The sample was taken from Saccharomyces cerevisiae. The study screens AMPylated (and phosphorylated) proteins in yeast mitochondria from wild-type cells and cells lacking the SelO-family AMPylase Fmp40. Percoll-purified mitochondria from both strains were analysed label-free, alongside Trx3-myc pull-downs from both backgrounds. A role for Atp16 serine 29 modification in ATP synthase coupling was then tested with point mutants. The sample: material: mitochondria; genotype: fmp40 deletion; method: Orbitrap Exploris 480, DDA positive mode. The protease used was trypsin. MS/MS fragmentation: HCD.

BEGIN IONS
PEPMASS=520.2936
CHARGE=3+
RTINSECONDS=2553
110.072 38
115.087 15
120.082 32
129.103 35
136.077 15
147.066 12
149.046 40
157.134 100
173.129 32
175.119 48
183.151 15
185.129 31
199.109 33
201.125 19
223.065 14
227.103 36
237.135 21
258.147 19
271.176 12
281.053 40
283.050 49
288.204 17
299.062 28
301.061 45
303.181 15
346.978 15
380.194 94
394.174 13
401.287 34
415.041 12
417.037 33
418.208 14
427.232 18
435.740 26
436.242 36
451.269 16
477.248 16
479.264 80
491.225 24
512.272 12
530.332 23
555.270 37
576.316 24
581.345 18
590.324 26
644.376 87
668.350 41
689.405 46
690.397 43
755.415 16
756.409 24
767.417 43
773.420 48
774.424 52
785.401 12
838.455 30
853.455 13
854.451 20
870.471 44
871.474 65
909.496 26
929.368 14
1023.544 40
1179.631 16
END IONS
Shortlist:
#1 IEHVPLPENEIIR (0.99)
Molecular formula: C70H115N19O21
Theoretical neutral mass: 1557.8515 Da
Precursor mass error: +4.8 ppm
Intensity explained: 32%
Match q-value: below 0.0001
Organism: Saccharomyces cerevisiae
Neutral mass: 1557.859 Da
Fragment matches: immonium H = 110.072, y1 = 175.119, y2-NH3 = 271.176, y2 = 288.204, b3 = 380.194, y3 = 401.287, y7++ = 435.740, a4 = 451.269, b4 = 479.264, y4 = 530.332, b5 = 576.316, y5 = 644.376, b6 = 689.405, y6-H2O = 755.415, y6 = 773.420, y7 = 870.471